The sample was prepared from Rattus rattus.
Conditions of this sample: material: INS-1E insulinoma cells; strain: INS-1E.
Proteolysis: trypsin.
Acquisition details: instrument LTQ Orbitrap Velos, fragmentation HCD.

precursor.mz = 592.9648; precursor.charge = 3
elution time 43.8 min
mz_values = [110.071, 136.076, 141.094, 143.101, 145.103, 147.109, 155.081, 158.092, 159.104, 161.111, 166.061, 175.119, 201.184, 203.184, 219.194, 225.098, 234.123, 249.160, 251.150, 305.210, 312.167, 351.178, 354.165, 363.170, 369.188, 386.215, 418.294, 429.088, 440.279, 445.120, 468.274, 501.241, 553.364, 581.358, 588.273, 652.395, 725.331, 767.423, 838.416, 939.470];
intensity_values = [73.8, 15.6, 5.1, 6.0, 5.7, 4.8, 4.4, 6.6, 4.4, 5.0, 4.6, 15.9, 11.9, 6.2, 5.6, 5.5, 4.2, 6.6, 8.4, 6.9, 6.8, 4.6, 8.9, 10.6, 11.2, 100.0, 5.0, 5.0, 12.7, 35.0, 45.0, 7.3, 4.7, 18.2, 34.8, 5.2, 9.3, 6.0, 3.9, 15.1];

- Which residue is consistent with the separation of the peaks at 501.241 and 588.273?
  The match is serine (S): gap 87.032, residue mass 87.032.

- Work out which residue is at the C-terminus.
  Arginine (R).

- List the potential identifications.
  (itraq8)-YLADGDLHSDGPGR, probability 99%

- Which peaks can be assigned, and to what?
  110.071 immonium H, 136.076 immonium Y, 155.081 internal GP, 158.092 y1-NH3, 175.119 y1, 225.098 internal HS, 251.150 internal LH, 305.210 tag ion, 312.167 y3-NH3, 354.165 y7-H2O^2, 363.170 y7^2, 369.188 y4-NH3, 386.215 y4, 440.279 a1, 468.274 b1, 501.241 y5, 553.364 a2, 581.358 b2, 588.273 y6, 652.395 b3, 725.331 y7, 767.423 b4, 838.416 y8, 939.470 b6

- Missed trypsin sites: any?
  Missed cleavages: none.